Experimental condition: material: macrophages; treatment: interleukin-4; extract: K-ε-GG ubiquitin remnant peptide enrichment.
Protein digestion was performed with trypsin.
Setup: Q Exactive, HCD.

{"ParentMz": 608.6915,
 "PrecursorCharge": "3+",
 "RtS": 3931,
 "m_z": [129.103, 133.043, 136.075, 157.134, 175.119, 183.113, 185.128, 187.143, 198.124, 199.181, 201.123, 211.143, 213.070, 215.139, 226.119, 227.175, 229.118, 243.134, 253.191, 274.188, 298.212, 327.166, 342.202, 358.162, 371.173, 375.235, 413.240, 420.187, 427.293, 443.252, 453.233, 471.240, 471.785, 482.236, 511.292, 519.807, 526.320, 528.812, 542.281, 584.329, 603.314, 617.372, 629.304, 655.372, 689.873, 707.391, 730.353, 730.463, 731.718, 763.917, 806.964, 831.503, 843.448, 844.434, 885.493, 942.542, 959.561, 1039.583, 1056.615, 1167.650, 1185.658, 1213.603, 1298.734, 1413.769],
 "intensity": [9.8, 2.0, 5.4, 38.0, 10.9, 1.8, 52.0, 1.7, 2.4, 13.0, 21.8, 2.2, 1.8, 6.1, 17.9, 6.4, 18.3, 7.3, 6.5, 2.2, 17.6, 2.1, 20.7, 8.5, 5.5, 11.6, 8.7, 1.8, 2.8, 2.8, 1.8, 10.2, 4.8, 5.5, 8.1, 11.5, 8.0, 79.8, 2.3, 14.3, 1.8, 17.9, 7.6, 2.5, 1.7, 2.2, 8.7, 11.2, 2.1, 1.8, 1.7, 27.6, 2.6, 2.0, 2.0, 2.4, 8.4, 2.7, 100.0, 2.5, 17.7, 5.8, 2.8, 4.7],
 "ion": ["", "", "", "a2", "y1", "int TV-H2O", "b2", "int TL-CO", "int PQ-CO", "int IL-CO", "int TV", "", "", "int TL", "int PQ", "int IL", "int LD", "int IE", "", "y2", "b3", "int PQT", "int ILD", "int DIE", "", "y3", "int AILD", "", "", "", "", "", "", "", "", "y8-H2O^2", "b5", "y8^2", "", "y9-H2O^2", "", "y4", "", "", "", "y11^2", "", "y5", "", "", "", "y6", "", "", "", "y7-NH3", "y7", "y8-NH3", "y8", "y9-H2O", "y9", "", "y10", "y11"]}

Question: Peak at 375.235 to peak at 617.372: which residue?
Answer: The peaks are 242.137 apart, matching lysine (K) with a diglycine remnant of ubiquitin with residue mass 242.138.

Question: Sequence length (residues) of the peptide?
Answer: Residue count: 15.

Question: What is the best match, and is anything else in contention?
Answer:
  IAILDIEPQTLK[GG]TVR (high)

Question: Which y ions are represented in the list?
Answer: y1, y2, y3, y4, y5, y6, y7, y8, y9, y10 and y11.

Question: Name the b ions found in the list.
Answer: b2, b3 and b5.